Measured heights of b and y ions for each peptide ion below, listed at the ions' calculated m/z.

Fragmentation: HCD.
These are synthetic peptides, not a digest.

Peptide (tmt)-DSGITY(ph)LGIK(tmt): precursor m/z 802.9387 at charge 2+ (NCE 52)
{"mz": 345.197, "i": 0.91} [b1]
{"mz": 376.276, "i": 0.58} [y1]
{"mz": 432.229, "i": 0.45} [b2]
{"mz": 489.251, "i": 1.00} [b3]
{"mz": 489.360, "i": 0.07} [y2]
{"mz": 546.381, "i": 0.16} [y3]
{"mz": 602.335, "i": 0.39} [b4]
{"mz": 703.382, "i": 0.22} [b5]
{"mz": 946.412, "i": 0.02} [b6]

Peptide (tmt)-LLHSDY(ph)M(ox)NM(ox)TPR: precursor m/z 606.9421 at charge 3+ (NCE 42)
{"mz": 175.119, "i": 0.16} [y1]
{"mz": 272.172, "i": 0.40} [y2]
{"mz": 297.202, "i": 0.26} [b3++]
{"mz": 340.718, "i": 0.12} [b4++]
{"mz": 343.254, "i": 0.57} [b1]
{"mz": 373.219, "i": 0.10} [y3]
{"mz": 398.232, "i": 0.46} [b5++]
{"mz": 456.338, "i": 1.00} [b2]
{"mz": 519.747, "i": 0.21} [b6++]
{"mz": 520.255, "i": 0.18} [y4]
{"mz": 593.264, "i": 0.03} [b7++]
{"mz": 593.397, "i": 0.15} [b3]
{"mz": 634.298, "i": 0.04} [y5]
{"mz": 680.429, "i": 0.02} [b4]
{"mz": 795.456, "i": 0.06} [b5]

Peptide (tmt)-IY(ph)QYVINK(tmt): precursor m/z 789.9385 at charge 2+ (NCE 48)
{"mz": 343.254, "i": 1.00} [b1]
{"mz": 376.276, "i": 0.53} [y1]
{"mz": 490.319, "i": 0.54} [y2]
{"mz": 586.284, "i": 0.57} [b2]
{"mz": 603.403, "i": 0.30} [y3]
{"mz": 702.471, "i": 0.13} [y4]
{"mz": 714.343, "i": 0.74} [b3]
{"mz": 865.534, "i": 0.05} [y5]
{"mz": 877.406, "i": 0.37} [b4]
{"mz": 976.474, "i": 0.10} [b5]
{"mz": 993.593, "i": 0.02} [y6]

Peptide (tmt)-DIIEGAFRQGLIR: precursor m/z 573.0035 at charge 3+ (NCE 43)
{"mz": 175.119, "i": 1.00} [y1]
{"mz": 288.203, "i": 0.07} [y2]
{"mz": 345.197, "i": 0.56} [b1]
{"mz": 371.738, "i": 0.04} [y6++]
{"mz": 401.287, "i": 0.05} [y3]
{"mz": 445.272, "i": 0.05} [y7++]
{"mz": 458.281, "i": 0.72} [b2]
{"mz": 480.791, "i": 0.03} [y8++]
{"mz": 509.301, "i": 0.72} [y9++]
{"mz": 566.322, "i": 0.12} [b8++]
{"mz": 571.365, "i": 0.55} [b3]
{"mz": 573.823, "i": 0.05} [y10++]
{"mz": 586.367, "i": 0.37} [y5]
{"mz": 630.351, "i": 0.17} [b9++]
{"mz": 658.862, "i": 0.39} [b10++]
{"mz": 686.907, "i": 0.44} [y12++]
{"mz": 700.408, "i": 0.32} [b4]
{"mz": 715.404, "i": 0.44} [b11++]
{"mz": 757.429, "i": 0.41} [b5]
{"mz": 771.946, "i": 0.13} [b12++]
{"mz": 828.466, "i": 0.24} [b6]
{"mz": 975.535, "i": 0.06} [b7]
{"mz": 1146.638, "i": 0.02} [y10]

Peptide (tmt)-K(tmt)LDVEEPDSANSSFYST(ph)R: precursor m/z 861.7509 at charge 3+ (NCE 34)
{"mz": 175.119, "i": 0.13} [y1]
{"mz": 294.218, "i": 0.04} [b1++]
{"mz": 350.760, "i": 0.04} [b2++]
{"mz": 408.273, "i": 1.00} [b3++]
{"mz": 457.807, "i": 0.12} [b4++]
{"mz": 522.329, "i": 0.50} [b5++]
{"mz": 586.850, "i": 0.58} [b6++]
{"mz": 606.228, "i": 0.01} [y4]
{"mz": 635.376, "i": 0.06} [b7++]
{"mz": 692.890, "i": 0.29} [b8++]
{"mz": 700.512, "i": 0.02} [b2]
{"mz": 736.406, "i": 0.11} [b9++]
{"mz": 771.924, "i": 0.07} [b10++]
{"mz": 815.539, "i": 0.11} [b3]
{"mz": 828.946, "i": 0.05} [b11++]
{"mz": 872.462, "i": 0.04} [b12++]
{"mz": 914.608, "i": 0.03} [b4]
{"mz": 989.512, "i": 0.02} [b14++]
{"mz": 1043.650, "i": 0.09} [b5]
{"mz": 1172.693, "i": 0.14} [b6]

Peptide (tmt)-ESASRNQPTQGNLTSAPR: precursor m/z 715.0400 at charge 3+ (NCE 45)
{"mz": 175.119, "i": 0.51} [y1]
{"mz": 266.148, "i": 0.04} [y5++]
{"mz": 272.172, "i": 0.51} [y2]
{"mz": 343.209, "i": 0.19} [y3]
{"mz": 359.213, "i": 0.39} [b1]
{"mz": 380.711, "i": 0.20} [b5++]
{"mz": 430.241, "i": 0.24} [y4]
{"mz": 437.733, "i": 0.11} [b6++]
{"mz": 446.245, "i": 0.43} [b2]
{"mz": 501.762, "i": 0.25} [b7++]
{"mz": 517.282, "i": 0.51} [b3]
{"mz": 531.289, "i": 0.27} [y5]
{"mz": 550.288, "i": 0.05} [b8++]
{"mz": 600.812, "i": 0.14} [b9++]
{"mz": 604.314, "i": 0.38} [b4]
{"mz": 664.841, "i": 0.20} [b10++]
{"mz": 692.352, "i": 0.01} [y13++]
{"mz": 693.352, "i": 0.36} [b11++]
{"mz": 750.374, "i": 1.00} [b12++]
{"mz": 758.416, "i": 0.12} [y7]
{"mz": 760.415, "i": 0.06} [b5]
{"mz": 770.403, "i": 0.04} [y14++]
{"mz": 806.916, "i": 0.13} [b13++]
{"mz": 813.919, "i": 0.02} [y15++]
{"mz": 815.437, "i": 0.46} [y8]
{"mz": 849.438, "i": 0.06} [y16++]
{"mz": 857.440, "i": 0.37} [b14++]
{"mz": 874.458, "i": 0.17} [b6]
{"mz": 892.954, "i": 0.13} [y17++]
{"mz": 900.956, "i": 0.04} [b15++]
{"mz": 936.474, "i": 0.01} [b16++]
{"mz": 943.496, "i": 0.27} [y9]
{"mz": 985.000, "i": 0.07} [b17++]
{"mz": 1002.517, "i": 0.08} [b7]
{"mz": 1044.543, "i": 0.25} [y10]
{"mz": 1099.569, "i": 0.02} [b8]
{"mz": 1141.596, "i": 0.65} [y11]
{"mz": 1200.617, "i": 0.04} [b9]
{"mz": 1269.655, "i": 0.07} [y12]
{"mz": 1328.676, "i": 0.02} [b10]
{"mz": 1383.698, "i": 0.11} [y13]
{"mz": 1385.697, "i": 0.02} [b11]
{"mz": 1499.740, "i": 0.04} [b12]

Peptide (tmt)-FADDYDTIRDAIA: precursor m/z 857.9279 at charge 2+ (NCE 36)
{"mz": 203.139, "i": 0.06} [y2]
{"mz": 377.239, "i": 0.43} [b1]
{"mz": 448.276, "i": 0.10} [b2]
{"mz": 545.304, "i": 0.06} [y5]
{"mz": 563.303, "i": 0.58} [b3]
{"mz": 576.780, "i": 0.05} [y10++]
{"mz": 658.388, "i": 0.07} [y6]
{"mz": 663.830, "i": 0.17} [b9++]
{"mz": 678.330, "i": 0.76} [b4]
{"mz": 721.344, "i": 0.47} [b10++]
{"mz": 756.862, "i": 0.27} [b11++]
{"mz": 759.436, "i": 1.00} [y7]
{"mz": 813.404, "i": 0.22} [b12++]
{"mz": 841.393, "i": 0.13} [b5]
{"mz": 874.463, "i": 0.06} [y8]
{"mz": 956.420, "i": 0.75} [b6]
{"mz": 1037.526, "i": 0.62} [y9]
{"mz": 1057.468, "i": 0.27} [b7]
{"mz": 1152.553, "i": 0.42} [y10]
{"mz": 1170.552, "i": 0.11} [b8]
{"mz": 1267.580, "i": 0.14} [y11]
{"mz": 1338.617, "i": 0.20} [y12]

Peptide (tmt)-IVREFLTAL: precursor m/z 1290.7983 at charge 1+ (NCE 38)
{"mz": 343.254, "i": 1.00} [b1]
{"mz": 442.323, "i": 0.68} [b2]
{"mz": 598.424, "i": 0.32} [b3]
{"mz": 727.466, "i": 0.17} [b4]
{"mz": 849.483, "i": 0.10} [y7]
{"mz": 874.535, "i": 0.09} [b5]
{"mz": 948.551, "i": 0.09} [y8]
{"mz": 987.619, "i": 0.05} [b6]
{"mz": 1088.667, "i": 0.06} [b7]
{"mz": 1159.704, "i": 0.16} [b8]

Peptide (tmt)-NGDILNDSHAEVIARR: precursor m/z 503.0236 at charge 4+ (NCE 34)
{"mz": 175.119, "i": 0.11} [y1]
{"mz": 307.708, "i": 0.04} [y5++]
{"mz": 317.854, "i": 0.04} [y8+++]
{"mz": 344.213, "i": 0.02} [b1]
{"mz": 346.865, "i": 0.09} [y9+++]
{"mz": 372.230, "i": 0.02} [y6++]
{"mz": 385.207, "i": 0.04} [y10+++]
{"mz": 401.235, "i": 0.07} [b2]
{"mz": 402.257, "i": 0.02} [y3]
{"mz": 407.748, "i": 0.15} [y7++]
{"mz": 423.222, "i": 0.06} [y11+++]
{"mz": 460.916, "i": 0.03} [y12+++]
{"mz": 476.278, "i": 0.14} [y8++]
{"mz": 516.262, "i": 1.00} [b3]
{"mz": 519.794, "i": 0.45} [y9++]
{"mz": 577.307, "i": 0.33} [y10++]
{"mz": 612.325, "i": 0.02} [b15+++]
{"mz": 629.346, "i": 0.78} [b4]
{"mz": 633.817, "i": 0.01} [b10++]
{"mz": 634.329, "i": 1.00} [y11++]
{"mz": 690.871, "i": 0.27} [y12++]
{"mz": 742.430, "i": 0.12} [b5]
{"mz": 747.413, "i": 0.02} [y13++]
{"mz": 971.500, "i": 0.02} [b7]
{"mz": 1058.532, "i": 0.01} [b8]

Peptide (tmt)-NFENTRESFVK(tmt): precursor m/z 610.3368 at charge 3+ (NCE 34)
{"mz": 344.213, "i": 0.33} [b1]
{"mz": 376.276, "i": 1.00} [y1]
{"mz": 475.344, "i": 0.65} [y2]
{"mz": 491.282, "i": 0.23} [b2]
{"mz": 496.262, "i": 0.41} [b6++]
{"mz": 497.798, "i": 0.08} [y6++]
{"mz": 548.322, "i": 0.11} [y7++]
{"mz": 560.783, "i": 0.18} [b7++]
{"mz": 605.343, "i": 0.99} [y8++]
{"mz": 620.324, "i": 0.56} [b3]
{"mz": 622.413, "i": 0.39} [y3]
{"mz": 669.864, "i": 0.12} [y9++]
{"mz": 677.833, "i": 0.15} [b9++]
{"mz": 709.445, "i": 0.50} [y4]
{"mz": 727.367, "i": 0.13} [b10++]
{"mz": 734.367, "i": 0.26} [b4]
{"mz": 743.399, "i": 0.29} [y10++]
{"mz": 835.415, "i": 0.15} [b5]

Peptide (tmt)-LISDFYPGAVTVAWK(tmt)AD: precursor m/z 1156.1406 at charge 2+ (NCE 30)
{"mz": 343.254, "i": 0.49} [b1]
{"mz": 456.338, "i": 0.43} [b2]
{"mz": 543.370, "i": 0.12} [b3]
{"mz": 562.340, "i": 0.20} [y3]
{"mz": 658.397, "i": 0.87} [b4]
{"mz": 748.419, "i": 0.25} [y4]
{"mz": 805.466, "i": 0.55} [b5]
{"mz": 819.456, "i": 0.37} [y5]
{"mz": 918.525, "i": 0.08} [y6]
{"mz": 968.529, "i": 1.00} [b6]
{"mz": 1019.572, "i": 0.23} [y7]
{"mz": 1054.103, "i": 0.50} [b15++]
{"mz": 1089.622, "i": 0.32} [b16++]
{"mz": 1118.641, "i": 0.12} [y8]
{"mz": 1122.603, "i": 0.04} [b8]
{"mz": 1193.640, "i": 0.11} [b9]
{"mz": 1246.699, "i": 0.05} [y10]
{"mz": 1292.709, "i": 0.11} [b10]
{"mz": 1343.752, "i": 0.87} [y11]
{"mz": 1393.756, "i": 0.07} [b11]
{"mz": 1492.825, "i": 0.08} [b12]
{"mz": 1506.815, "i": 0.13} [y12]
{"mz": 1563.862, "i": 0.05} [b13]
{"mz": 1653.884, "i": 0.16} [y13]

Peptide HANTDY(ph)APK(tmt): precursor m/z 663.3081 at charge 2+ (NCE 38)
{"mz": 209.103, "i": 0.89} [b2]
{"mz": 323.146, "i": 0.12} [b3]
{"mz": 376.276, "i": 0.15} [y1]
{"mz": 424.194, "i": 0.03} [b4]
{"mz": 473.328, "i": 1.00} [y2]
{"mz": 502.239, "i": 0.02} [y6++]
{"mz": 539.221, "i": 0.11} [b5]
{"mz": 544.366, "i": 0.24} [y3]
{"mz": 782.250, "i": 0.07} [b6]
{"mz": 787.395, "i": 0.23} [y4]
{"mz": 853.288, "i": 0.07} [b7]
{"mz": 902.422, "i": 0.13} [y5]
{"mz": 1003.470, "i": 0.15} [y6]
{"mz": 1117.513, "i": 0.21} [y7]
{"mz": 1188.550, "i": 0.11} [y8]

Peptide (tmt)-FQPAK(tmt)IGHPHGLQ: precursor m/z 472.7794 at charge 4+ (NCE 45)
{"mz": 147.076, "i": 0.85} [y1]
{"mz": 260.160, "i": 0.05} [y2]
{"mz": 377.239, "i": 0.92} [b1]
{"mz": 446.608, "i": 0.03} [b8+++]
{"mz": 454.241, "i": 0.07} [y4]
{"mz": 505.297, "i": 1.00} [b2]
{"mz": 515.826, "i": 0.72} [b5++]
{"mz": 551.294, "i": 0.07} [y5]
{"mz": 572.368, "i": 0.20} [b6++]
{"mz": 600.879, "i": 0.52} [b7++]
{"mz": 602.350, "i": 0.02} [b3]
{"mz": 669.408, "i": 0.21} [b8++]
{"mz": 673.387, "i": 0.07} [b4]